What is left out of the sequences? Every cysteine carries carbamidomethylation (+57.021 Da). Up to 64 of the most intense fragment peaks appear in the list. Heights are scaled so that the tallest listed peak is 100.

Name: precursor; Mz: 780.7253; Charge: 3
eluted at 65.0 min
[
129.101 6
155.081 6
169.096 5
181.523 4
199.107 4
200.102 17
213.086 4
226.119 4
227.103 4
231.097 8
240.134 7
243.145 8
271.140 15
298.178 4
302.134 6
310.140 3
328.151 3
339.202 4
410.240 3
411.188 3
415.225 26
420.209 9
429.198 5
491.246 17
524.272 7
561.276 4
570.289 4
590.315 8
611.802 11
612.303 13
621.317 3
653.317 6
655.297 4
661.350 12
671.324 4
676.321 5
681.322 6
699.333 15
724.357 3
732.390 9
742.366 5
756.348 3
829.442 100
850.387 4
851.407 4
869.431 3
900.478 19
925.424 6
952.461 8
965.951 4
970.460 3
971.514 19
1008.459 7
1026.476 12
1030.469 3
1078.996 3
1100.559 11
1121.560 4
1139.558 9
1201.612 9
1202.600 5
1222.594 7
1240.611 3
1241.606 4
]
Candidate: AGAAPTTEPETLTEAAPAAVAGSEK (0.99)
Elemental formula: C99H162N26O39; Theoretical neutral mass: 2339.1492 Da; Explained intensity: 77%; Cleavages seen: 16 of 24; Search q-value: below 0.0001; Source protein: Myosin light chain 2, putative (TGME49_297470, S8FBF7); Position in protein: 212-236; Residues whose order the peaks leave open: A1-A3, P5-T7, P9-E10, G22-K25
What each peak is: 829.442 [y9], 415.225 [y9^2+], 900.478 [y10], 971.514 [y11], 200.102 [b3], 491.246 [y5], 271.140 [b4], 699.333 [b8], 661.350 [y7], 1026.476 [b11], 1100.559 [y12], 1139.558 [b12], 420.209 [y4], 732.390 [y8], 1201.612 [y13], 243.145 [a4], 590.315 [y6], 231.097 [int(TE)], 240.134 [int(AAP)], 1008.459 [b11-18], 1222.594 [b13-18], 925.424 [b10], 302.134 [int(TEA)], 129.101 [y1-18], 681.322 [b8-18], 169.096 [int(AP)], 429.198 [int(PTTE)], 339.202 [int(PAAV)], 227.103 [int(EP)], 671.324 [int(PETLTE)], 570.289 [b7], 213.086 [int(TE-18)], 1241.606 [b13 13C], 199.107 [int(PT)], 655.297 [int(PTTEPE)], 328.151 [int(TEP)], 410.240 [int(PAAVA)], 1240.611 [b13], 310.140 [int(TEP-18)]

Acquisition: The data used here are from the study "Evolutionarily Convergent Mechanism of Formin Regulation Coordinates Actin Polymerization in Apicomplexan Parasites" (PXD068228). Sample source (organism): Toxoplasma gondii ME49. The sample: strain: ME49; extract: in-gel tryptic digest. The protein sample was treated with trypsin for digestion. The instrument in this experiment was Orbitrap Eclipse.